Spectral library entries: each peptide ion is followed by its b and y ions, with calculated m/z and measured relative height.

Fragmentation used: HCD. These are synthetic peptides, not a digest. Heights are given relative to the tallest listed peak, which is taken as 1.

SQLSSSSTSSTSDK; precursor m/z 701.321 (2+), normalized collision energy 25
productMz: 147.11; int: 0.02; ion: y1
productMz: 216.10; int: 1.00; ion: b2
productMz: 329.18; int: 0.35; ion: b3
productMz: 416.21; int: 0.11; ion: b4
productMz: 450.22; int: 0.03; ion: y4
productMz: 537.23; int: 0.03; ion: y11 2+
productMz: 537.25; int: 0.03; ion: y5
productMz: 593.78; int: 0.06; ion: y12 2+
productMz: 624.28; int: 0.04; ion: y6
productMz: 725.33; int: 0.04; ion: y7
productMz: 812.36; int: 0.14; ion: y8
productMz: 899.40; int: 0.19; ion: y9
productMz: 986.43; int: 0.34; ion: y10
productMz: 1073.46; int: 0.82; ion: y11
productMz: 1186.54; int: 0.68; ion: y12

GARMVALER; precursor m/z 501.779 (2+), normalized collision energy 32
productMz: 129.07; int: 0.13; ion: b2
productMz: 175.12; int: 1.00; ion: y1
productMz: 258.14; int: 0.01; ion: b5 2+
productMz: 285.17; int: 0.19; ion: b3
productMz: 293.66; int: 0.02; ion: b6 2+
productMz: 304.16; int: 0.06; ion: y2
productMz: 350.20; int: 0.04; ion: b7 2+
productMz: 414.72; int: 0.01; ion: b8 2+
productMz: 416.21; int: 0.03; ion: b4
productMz: 417.25; int: 0.08; ion: y3
productMz: 437.75; int: 0.05; ion: y7 2+
productMz: 473.27; int: 0.02; ion: y8 2+
productMz: 488.28; int: 0.38; ion: y4
productMz: 515.28; int: 0.10; ion: b5
productMz: 586.31; int: 0.29; ion: b6
productMz: 587.35; int: 0.32; ion: y5
productMz: 699.40; int: 0.32; ion: b7
productMz: 718.39; int: 0.47; ion: y6
productMz: 828.44; int: 0.49; ion: b8

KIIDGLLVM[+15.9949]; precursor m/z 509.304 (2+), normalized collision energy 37
productMz: 166.05; int: 1.00; ion: y1
productMz: 242.19; int: 0.02; ion: b2
productMz: 265.12; int: 0.19; ion: y2
productMz: 355.27; int: 0.06; ion: b3
productMz: 378.21; int: 0.01; ion: y3
productMz: 470.30; int: 0.06; ion: b4
productMz: 527.32; int: 0.05; ion: b5
productMz: 640.40; int: 0.19; ion: b6
productMz: 753.49; int: 0.15; ion: b7
productMz: 852.56; int: 0.03; ion: b8

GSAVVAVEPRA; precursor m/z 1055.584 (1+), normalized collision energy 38
productMz: 216.10; int: 0.14; ion: b3
productMz: 246.16; int: 0.04; ion: y2
productMz: 315.17; int: 0.44; ion: b4
productMz: 343.21; int: 1.00; ion: y3
productMz: 414.23; int: 0.16; ion: b5
productMz: 485.27; int: 0.30; ion: b6
productMz: 571.32; int: 0.05; ion: y5
productMz: 584.34; int: 0.05; ion: b7

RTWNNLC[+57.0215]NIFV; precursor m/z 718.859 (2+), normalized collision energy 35
productMz: 258.16; int: 0.04; ion: b2
productMz: 265.15; int: 0.54; ion: y2
productMz: 336.66; int: 0.16; ion: b5 2+
productMz: 393.21; int: 0.09; ion: b6 2+
productMz: 444.24; int: 0.09; ion: b3
productMz: 558.28; int: 0.12; ion: b4
productMz: 586.79; int: 0.05; ion: b9 2+
productMz: 672.32; int: 0.54; ion: b5
productMz: 785.41; int: 0.44; ion: b6
productMz: 945.44; int: 0.22; ion: b7
productMz: 1059.48; int: 1.00; ion: b8
productMz: 1172.56; int: 0.15; ion: b9

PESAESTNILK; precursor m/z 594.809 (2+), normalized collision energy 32
productMz: 147.11; int: 0.43; ion: y1
productMz: 227.10; int: 0.95; ion: b2
productMz: 260.20; int: 0.28; ion: y2
productMz: 314.13; int: 0.25; ion: b3
productMz: 373.28; int: 0.07; ion: y3
productMz: 385.17; int: 0.09; ion: b4
productMz: 487.32; int: 0.09; ion: y4
productMz: 514.21; int: 0.08; ion: b5
productMz: 675.40; int: 0.21; ion: y6
productMz: 816.34; int: 0.15; ion: b8
productMz: 875.48; int: 0.20; ion: y8
productMz: 929.42; int: 0.10; ion: b9
productMz: 962.52; int: 1.00; ion: y9
productMz: 1091.56; int: 0.38; ion: y10

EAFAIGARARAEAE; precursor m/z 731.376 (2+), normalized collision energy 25
productMz: 148.06; int: 0.13; ion: y1
productMz: 201.09; int: 0.05; ion: b2
productMz: 219.10; int: 0.08; ion: y2
productMz: 348.16; int: 0.08; ion: b3
productMz: 419.19; int: 0.21; ion: b4
productMz: 522.29; int: 0.22; ion: b10 2+
productMz: 532.28; int: 0.05; ion: b5
productMz: 557.81; int: 0.08; ion: b11 2+
productMz: 622.33; int: 0.60; ion: b12 2+
productMz: 631.34; int: 0.08; ion: y12 2+
productMz: 657.85; int: 0.40; ion: b13 2+
productMz: 666.85; int: 1.00; ion: y13 2+

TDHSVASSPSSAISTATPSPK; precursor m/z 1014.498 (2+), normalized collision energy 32
productMz: 244.17; int: 0.41; ion: y2
productMz: 354.14; int: 0.50; ion: b3
productMz: 428.25; int: 0.41; ion: y4
productMz: 441.17; int: 0.55; ion: b4
productMz: 529.30; int: 0.10; ion: y5
productMz: 540.24; int: 0.36; ion: b5
productMz: 600.34; int: 0.09; ion: y6
productMz: 611.28; int: 0.57; ion: b6
productMz: 785.34; int: 0.24; ion: b8
productMz: 788.41; int: 0.30; ion: y8
productMz: 901.50; int: 0.11; ion: y9
productMz: 906.46; int: 0.31; ion: y19 2+
productMz: 1243.65; int: 1.00; ion: y13
productMz: 1330.68; int: 0.41; ion: y14
productMz: 1417.72; int: 0.60; ion: y15
productMz: 1488.75; int: 0.77; ion: y16
productMz: 1587.82; int: 0.28; ion: y17
productMz: 1674.85; int: 0.08; ion: y18